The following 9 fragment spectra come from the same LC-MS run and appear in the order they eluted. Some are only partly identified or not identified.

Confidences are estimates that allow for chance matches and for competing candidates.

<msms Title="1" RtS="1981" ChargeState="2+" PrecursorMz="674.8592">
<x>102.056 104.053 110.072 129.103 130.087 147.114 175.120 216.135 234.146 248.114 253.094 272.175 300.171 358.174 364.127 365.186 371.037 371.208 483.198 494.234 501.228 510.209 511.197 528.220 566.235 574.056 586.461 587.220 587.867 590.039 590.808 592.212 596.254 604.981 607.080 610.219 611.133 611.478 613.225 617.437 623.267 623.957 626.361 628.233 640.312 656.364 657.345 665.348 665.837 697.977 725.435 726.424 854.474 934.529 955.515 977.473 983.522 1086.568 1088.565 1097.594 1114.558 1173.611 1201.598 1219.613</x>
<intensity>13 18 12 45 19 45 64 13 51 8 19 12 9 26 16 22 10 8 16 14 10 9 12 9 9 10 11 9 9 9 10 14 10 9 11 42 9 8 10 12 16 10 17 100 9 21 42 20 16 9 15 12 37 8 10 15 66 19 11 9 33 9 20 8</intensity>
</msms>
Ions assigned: 102.06 = immonium E; 104.05 = immonium M; 129.10 = y1-18; 130.09 = y1-17; 147.11 = y1; 216.14 = y2-18; 234.15 = y2; 365.19 = y3; 494.23 = y4; 623.27 = y5; 626.36 = b5; 665.35 = precursor-18^2+; 665.84 = precursor-17^2+; 725.44 = b6; 854.47 = b7; 983.52 = b8; 1086.57 = a9; 1114.56 = b9; 1201.60 = b10
Sequence: VRQEIVEEMSK with an M+1 precursor
Confidence: near certain
Other candidates: none found
PTMs: none
Calculated mass: 1346.6864 Da
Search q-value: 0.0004
Organism: Homo sapiens
Measured neutral mass: 1347.704 Da (M+1 peak)
Order not shown by the fragments: V1-I5

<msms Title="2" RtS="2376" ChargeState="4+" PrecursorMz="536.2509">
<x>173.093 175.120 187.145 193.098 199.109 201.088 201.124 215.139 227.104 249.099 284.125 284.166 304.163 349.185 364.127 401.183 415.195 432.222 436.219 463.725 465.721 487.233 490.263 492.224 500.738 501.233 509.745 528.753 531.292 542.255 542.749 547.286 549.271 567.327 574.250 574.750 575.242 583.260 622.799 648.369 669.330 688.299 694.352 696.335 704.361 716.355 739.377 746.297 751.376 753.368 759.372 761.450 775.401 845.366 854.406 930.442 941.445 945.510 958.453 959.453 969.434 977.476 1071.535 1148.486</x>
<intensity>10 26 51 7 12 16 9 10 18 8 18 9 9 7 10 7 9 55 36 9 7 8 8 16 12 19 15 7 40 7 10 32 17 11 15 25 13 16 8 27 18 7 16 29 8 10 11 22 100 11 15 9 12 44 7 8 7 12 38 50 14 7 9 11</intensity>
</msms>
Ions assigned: 175.12 = y1; 249.10 = b2-17; 284.13 = int PEG; 304.16 = y2; 364.13 = b3-17; 415.20 = y3-17; 432.22 = y3; 500.74 = b8-18^2+; 501.23 = b8-17^2+; 509.75 = b8^2+; 531.29 = y4; 574.25 = b9-18^2+; 574.75 = b9-17^2+; 583.26 = b9^2+; 694.35 = y5; 751.38 = y6; 977.48 = y8; 1148.49 = b9-17
Sequence: QHDFFK[Carbamidomethyl]SAM[Oxidation]PEGYVQER
Confidence: likely
Other candidates: none found
Measured neutral mass: 2140.974 Da

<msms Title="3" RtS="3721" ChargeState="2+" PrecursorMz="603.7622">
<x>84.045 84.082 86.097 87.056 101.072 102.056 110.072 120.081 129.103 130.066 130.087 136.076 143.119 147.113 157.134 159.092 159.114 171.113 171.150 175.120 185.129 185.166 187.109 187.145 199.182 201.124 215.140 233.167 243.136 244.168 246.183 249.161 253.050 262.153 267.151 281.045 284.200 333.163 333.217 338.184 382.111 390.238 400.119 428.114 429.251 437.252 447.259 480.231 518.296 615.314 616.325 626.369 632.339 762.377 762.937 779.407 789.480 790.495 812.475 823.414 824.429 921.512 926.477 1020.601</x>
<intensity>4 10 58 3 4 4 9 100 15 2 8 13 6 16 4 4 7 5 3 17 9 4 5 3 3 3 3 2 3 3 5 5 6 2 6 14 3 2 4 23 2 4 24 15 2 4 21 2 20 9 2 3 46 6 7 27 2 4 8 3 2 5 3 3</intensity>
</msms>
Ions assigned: 84.05 = immonium E-18; 84.08 = immonium K-17; 87.06 = immonium N; 102.06 = immonium E; 120.08 = immonium F; 129.10 = y1-18; 130.09 = y1-17; 147.11 = y1; 159.11 = int SV-28; 187.11 = int SV; 246.18 = y2; 253.05 = a2; 281.05 = b2; 333.22 = y3; 390.24 = y4; 400.12 = a3; 428.11 = b3; 429.25 = y5-18; 447.26 = y5; 518.30 = y6; 615.31 = y7-17; 632.34 = y7; 762.38 = y8-17; 779.41 = y8; 926.48 = y9
Sequence: C[Trioxidation]EFFNAGGSVK
Confidence: very likely
Other candidates: none found
PTMs: trioxidation on C1
Calculated mass: 1205.5023 Da
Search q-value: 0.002
Organism: Homo sapiens
Measured neutral mass: 1205.510 Da
Order not shown by the fragments: C1-E2

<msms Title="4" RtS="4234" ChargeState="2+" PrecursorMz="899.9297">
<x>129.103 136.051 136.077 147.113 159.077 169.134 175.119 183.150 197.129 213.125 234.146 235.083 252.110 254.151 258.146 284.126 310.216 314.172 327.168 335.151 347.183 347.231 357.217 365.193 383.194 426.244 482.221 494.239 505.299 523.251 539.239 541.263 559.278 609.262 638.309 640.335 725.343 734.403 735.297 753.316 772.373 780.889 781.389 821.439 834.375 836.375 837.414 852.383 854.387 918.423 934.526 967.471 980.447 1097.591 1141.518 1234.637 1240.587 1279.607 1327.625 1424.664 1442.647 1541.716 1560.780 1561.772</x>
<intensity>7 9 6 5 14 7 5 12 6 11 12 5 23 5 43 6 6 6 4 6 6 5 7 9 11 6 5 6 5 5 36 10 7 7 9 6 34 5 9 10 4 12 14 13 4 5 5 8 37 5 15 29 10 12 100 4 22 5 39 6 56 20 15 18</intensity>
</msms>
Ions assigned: 159.08 = b2; 175.12 = y1; 258.15 = b3; 314.17 = int VVD; 335.15 = y2; 357.22 = b4; 482.22 = y3; 539.24 = y4; 541.26 = b6-18; 559.28 = b6; 638.31 = y5; 640.34 = b7-18; 725.34 = y6; 836.38 = y7-18; 854.39 = y7; 967.47 = y8; 1141.52 = y9; 1240.59 = y10; 1327.63 = y11; 1442.65 = y12; 1541.72 = y13
Sequence: SAVVDSVC[Propionamide]LESVGFC[Carbamidomethyl]R
Confidence: very likely
Other candidates: none found
PTMs: propionamide on C8 and carbamidomethylation on C15
Calculated mass: 1797.8390 Da
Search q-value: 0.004
Organism: Homo sapiens
Measured neutral mass: 1797.845 Da
Order not shown by the fragments: S1-A2

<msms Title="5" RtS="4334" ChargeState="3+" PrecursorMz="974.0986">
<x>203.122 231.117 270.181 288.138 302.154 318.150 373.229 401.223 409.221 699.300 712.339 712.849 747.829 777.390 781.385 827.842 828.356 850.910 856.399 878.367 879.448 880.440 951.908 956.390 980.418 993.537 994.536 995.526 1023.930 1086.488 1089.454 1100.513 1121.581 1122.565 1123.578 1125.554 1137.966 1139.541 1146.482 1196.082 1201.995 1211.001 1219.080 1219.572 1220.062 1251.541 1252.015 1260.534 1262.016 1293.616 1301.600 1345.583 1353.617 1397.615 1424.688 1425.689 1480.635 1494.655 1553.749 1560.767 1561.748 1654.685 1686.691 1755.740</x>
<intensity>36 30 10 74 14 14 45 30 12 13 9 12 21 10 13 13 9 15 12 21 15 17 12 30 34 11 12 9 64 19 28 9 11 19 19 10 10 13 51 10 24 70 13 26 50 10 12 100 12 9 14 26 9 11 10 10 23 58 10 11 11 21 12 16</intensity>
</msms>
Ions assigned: 203.12 = a2; 231.12 = b2; 270.18 = int GIV; 288.14 = b3; 302.15 = int MGI; 373.23 = a4; 401.22 = b4; 409.22 = y3; 699.30 = y11^2+; 747.83 = y12^2+; 827.84 = y13^2+; 856.40 = y7; 878.37 = y14^2+; 951.91 = y15^2+; 980.42 = y16^2+; 1023.93 = y17^2+; 1086.49 = y9; 1089.45 = y18^2+; 1137.97 = y19-17^2+; 1146.48 = y19^2+; 1202.00 = y20-18^2+; 1211.00 = y20^2+; 1251.54 = y21-18^2+; 1252.02 = y21-17^2+; 1260.53 = y10; 1345.58 = y23^2+; 1397.62 = y11; 1494.66 = y12; 1654.69 = y13; 1755.74 = y14
Sequence: VMGIVENMSGFTC[Carbamidomethyl]PHC[Propionamide]TEC[Carbamidomethyl]TSVFSR
Confidence: likely
Other candidates: none found
Measured neutral mass: 2919.274 Da

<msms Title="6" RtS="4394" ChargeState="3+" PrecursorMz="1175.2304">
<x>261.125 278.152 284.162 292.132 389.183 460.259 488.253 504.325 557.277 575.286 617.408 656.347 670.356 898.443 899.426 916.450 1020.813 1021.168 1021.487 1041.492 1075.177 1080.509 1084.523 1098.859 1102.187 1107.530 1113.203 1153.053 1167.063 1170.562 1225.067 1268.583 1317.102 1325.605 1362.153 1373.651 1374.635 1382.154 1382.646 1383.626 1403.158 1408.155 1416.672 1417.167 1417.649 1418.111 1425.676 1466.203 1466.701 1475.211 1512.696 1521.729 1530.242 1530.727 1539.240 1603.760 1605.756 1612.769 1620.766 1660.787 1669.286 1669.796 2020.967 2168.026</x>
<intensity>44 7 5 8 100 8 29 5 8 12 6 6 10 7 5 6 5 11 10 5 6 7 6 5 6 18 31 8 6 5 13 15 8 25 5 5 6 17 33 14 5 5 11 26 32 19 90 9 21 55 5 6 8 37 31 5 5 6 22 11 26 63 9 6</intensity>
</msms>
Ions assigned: 1225.07 = b23^2+; 1268.58 = b24^2+; 1317.10 = b25^2+; 1362.15 = y24^2+; 1373.65 = b26^2+; 1403.16 = y25-17^2+; 1530.24 = y28-18^2+; 1530.73 = y28-17^2+; 1539.24 = y28^2+; 1603.76 = y29^2+
Sequence: DSLEASPVLEDNSSHKTPDSLEPSPLKESPC[Carbamidomethyl]R with an M+2 precursor
Confidence: toss-up
Other candidates: none found
Measured neutral mass: 3522.669 Da (M+2 peak)

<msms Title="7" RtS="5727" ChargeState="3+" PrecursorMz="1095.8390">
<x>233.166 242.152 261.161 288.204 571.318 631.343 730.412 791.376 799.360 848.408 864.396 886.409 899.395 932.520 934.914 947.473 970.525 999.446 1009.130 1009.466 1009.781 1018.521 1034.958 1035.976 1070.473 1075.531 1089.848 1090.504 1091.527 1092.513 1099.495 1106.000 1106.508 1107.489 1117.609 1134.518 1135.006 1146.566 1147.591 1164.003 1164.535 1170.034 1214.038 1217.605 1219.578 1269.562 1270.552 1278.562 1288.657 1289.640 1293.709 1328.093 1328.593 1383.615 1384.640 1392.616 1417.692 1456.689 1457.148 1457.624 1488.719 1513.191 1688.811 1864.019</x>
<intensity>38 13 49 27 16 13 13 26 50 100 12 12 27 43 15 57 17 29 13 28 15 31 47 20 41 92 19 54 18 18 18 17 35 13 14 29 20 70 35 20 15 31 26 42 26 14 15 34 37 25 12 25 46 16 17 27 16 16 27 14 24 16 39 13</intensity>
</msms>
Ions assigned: 233.17 = a2; 242.15 = int LQ; 261.16 = b2; 631.34 = b5; 730.41 = b6; 791.38 = y8; 848.41 = y9; 947.47 = y10; 1009.13 = y31^3+; 1009.47 = y31^3+ M+1; 1018.52 = y11; 1034.96 = y23^2+; 1075.53 = y12; 1089.85 = precursor-18^3+; 1099.50 = y24^2+; 1146.57 = y13; 1214.04 = y26^2+; 1217.61 = b10; 1269.56 = y27-18^2+; 1278.56 = y27^2+; 1288.66 = y15; 1328.09 = y28^2+; 1328.59 = y28^2+ M+1; 1383.62 = y29-18^2+; 1392.62 = y29^2+; 1417.69 = y16; 1488.72 = y17; 1513.19 = y31^2+; 1688.81 = y19
Sequence: FLLQEVETQEGLGDAEAEAAAGAVGGGGTSAWR, carrying a calcium ion in place of two protons (+37.947 Da) at an undetermined site
Confidence: very likely
Other candidates: none found
Organism: Homo sapiens
Measured neutral mass: 3284.495 Da

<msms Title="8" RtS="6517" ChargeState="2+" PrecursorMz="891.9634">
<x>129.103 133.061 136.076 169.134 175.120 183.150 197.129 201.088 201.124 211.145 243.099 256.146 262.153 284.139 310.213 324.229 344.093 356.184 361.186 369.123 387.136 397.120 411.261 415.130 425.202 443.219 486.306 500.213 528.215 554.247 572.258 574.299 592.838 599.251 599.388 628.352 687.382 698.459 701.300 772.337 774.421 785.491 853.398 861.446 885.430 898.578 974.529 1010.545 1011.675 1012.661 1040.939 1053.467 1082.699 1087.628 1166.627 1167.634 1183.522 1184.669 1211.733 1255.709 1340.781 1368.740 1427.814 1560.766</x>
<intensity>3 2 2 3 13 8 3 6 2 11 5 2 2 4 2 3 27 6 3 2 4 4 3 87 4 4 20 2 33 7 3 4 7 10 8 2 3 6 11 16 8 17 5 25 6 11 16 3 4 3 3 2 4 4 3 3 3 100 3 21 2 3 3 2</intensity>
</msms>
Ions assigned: 175.12 = y1; 183.15 = int PL-28; 201.09 = int AE; 201.12 = int LS; 211.15 = int PL; 324.23 = int PLL; 344.09 = b3; 361.19 = y3; 387.14 = a4; 397.12 = b4-18; 411.26 = int PLLS; 415.13 = b4; 528.22 = b5; 574.30 = y5; 592.84 = y11^2+; 599.25 = b6; 628.35 = y12^2+; 687.38 = y6; 774.42 = y7; 861.45 = y8; 974.53 = y9; 1167.63 = y11-17; 1184.67 = y11; 1255.71 = y12
Sequence: C[Pyro-carbamidomethyl]AEALAPLLSSLNVADR
Confidence: likely
Other candidates: none found
Measured neutral mass: 1781.912 Da

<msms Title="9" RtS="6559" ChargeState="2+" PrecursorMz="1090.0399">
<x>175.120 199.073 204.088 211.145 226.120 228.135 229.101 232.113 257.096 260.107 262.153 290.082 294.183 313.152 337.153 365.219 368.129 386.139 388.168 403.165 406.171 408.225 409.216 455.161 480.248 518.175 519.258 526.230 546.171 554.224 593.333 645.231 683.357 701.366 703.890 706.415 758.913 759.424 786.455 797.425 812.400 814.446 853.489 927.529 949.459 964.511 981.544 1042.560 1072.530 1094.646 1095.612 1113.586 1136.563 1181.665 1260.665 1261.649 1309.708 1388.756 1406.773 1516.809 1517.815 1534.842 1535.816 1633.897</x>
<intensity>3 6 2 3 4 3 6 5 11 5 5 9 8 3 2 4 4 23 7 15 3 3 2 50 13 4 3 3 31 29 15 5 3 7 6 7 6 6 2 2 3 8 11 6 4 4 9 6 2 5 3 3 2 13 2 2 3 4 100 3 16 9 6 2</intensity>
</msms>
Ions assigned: 226.12 = int QP; 228.14 = int VQ; 229.10 = a2; 232.11 = int C[Carbamidomethyl]V-28; 257.10 = b2; 260.11 = int C[Carbamidomethyl]V; 290.08 = int EC[Carbamidomethyl]; 294.18 = y2; 313.15 = int PQS; 365.22 = y3; 368.13 = b3-18; 386.14 = b3; 388.17 = int C[Carbamidomethyl]VQ; 403.17 = int IEC[Carbamidomethyl]; 480.25 = y4; 518.18 = a4; 546.17 = b4; 593.33 = y5; 645.23 = b5; 701.37 = int PQSLQF; 703.89 = y12^2+; 706.42 = y6; 758.91 = y13-18^2+; 853.49 = y7; 964.51 = y8-17; 981.54 = y8; 1094.65 = y9; 1181.67 = y10; 1309.71 = y11; 1388.76 = y12-18; 1406.77 = y12; 1516.81 = y13-18; 1517.82 = y13-17; 1534.84 = y13; 1633.90 = y14
Sequence: C[Pyro-carbamidomethyl]IEC[Carbamidomethyl]VQPQSLQFIIDAFK
Confidence: likely
Other candidates: none found
Measured neutral mass: 2178.065 Da

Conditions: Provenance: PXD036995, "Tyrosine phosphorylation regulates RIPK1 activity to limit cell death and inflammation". Derived from Homo sapiens. The study asks how tyrosine phosphorylation of RIPK1 regulates TNF-induced cell death and inflammation. For the proteomics part, Flag-tagged human RIPK1 was overexpressed in HEK293T cells and immunoprecipitated to identify associated proteins, including candidate kinases, by LC-MS/MS of excised gel bands. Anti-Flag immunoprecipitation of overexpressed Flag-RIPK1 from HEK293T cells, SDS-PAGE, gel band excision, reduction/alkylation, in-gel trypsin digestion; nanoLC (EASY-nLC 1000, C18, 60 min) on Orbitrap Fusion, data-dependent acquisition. Peptides were produced with trypsin as the protease. Instrument used: Orbitrap Fusion. Fragmentation used: HCD.